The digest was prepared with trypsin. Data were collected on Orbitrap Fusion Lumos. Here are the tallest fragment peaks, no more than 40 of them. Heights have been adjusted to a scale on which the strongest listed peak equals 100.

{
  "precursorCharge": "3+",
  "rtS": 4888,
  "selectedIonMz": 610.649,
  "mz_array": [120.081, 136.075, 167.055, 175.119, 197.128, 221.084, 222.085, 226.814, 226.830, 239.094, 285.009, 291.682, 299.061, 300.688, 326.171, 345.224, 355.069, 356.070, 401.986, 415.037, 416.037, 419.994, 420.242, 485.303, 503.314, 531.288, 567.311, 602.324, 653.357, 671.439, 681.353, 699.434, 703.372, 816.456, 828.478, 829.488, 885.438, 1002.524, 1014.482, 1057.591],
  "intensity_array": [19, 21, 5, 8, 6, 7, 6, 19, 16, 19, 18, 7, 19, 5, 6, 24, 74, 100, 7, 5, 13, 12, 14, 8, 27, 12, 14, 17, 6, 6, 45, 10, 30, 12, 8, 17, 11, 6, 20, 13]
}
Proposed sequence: (tmtpro)-DFNFGEITAADIGR
Reliability: secure, 99%
Lower-ranked matches: nothing close
PTMs: a TMTpro tag on the N-terminus
Elemental formula: C75[13C]7H125N19[15N]2O26
Calculated monoisotopic mass: 1828.9280 Da
Matched intensity: 35%
Bonds covered: 11 of 13
Measured neutral mass: 1828.925 Da
Order taken from the database: A10-D11, I12-G13
Peak identities: 120.081 immonium F | 175.119 y1 | 345.224 y3 | 420.242 b1 | 531.288 y5 | 567.311 b2 | 602.324 y6 | 653.357 a3 | 681.353 b3 | 703.372 y7 | 816.456 y8 | 885.438 b5 | 1002.524 y10 | 1014.482 b6